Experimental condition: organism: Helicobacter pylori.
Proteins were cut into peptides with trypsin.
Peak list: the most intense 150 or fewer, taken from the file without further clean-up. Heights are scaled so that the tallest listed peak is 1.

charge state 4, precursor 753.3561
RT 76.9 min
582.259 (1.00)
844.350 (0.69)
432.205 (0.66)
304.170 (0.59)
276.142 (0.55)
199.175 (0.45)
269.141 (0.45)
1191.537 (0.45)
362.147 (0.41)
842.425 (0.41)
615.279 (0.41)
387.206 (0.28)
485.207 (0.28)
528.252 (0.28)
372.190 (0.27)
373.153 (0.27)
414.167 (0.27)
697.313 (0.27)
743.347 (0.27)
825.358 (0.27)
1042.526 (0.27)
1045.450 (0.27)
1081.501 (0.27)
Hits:
1. SLYHNQVLSGFAGSTADAFSLFDMFER | 0.90
Formula: C136H196N34O42S | Calculated monoisotopic mass: 3009.3967 Da | Precursor error: -0.5 ppm | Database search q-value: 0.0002 | From protein: ATP-dependent protease subunit HslV (hslV, O25253) | Measured neutral mass: 3009.395 Da | Residues whose order the peaks leave open: S1-N5, L8-S9, G10-A18, F19-L21, M24-F25, E26-R27
Assigned peaks: 304.170: y2 | 372.190: b6(2+) | 414.167: y6-17(2+) | 528.252: internal LYHN | 582.259: y4 | 615.279: b5 | 697.313: y5 | 743.347: b6 | 825.358: b7-17 | 842.425: b7 | 844.350: y6 | 1042.526: b9 | 1081.501: b10-18 | 1191.537: y9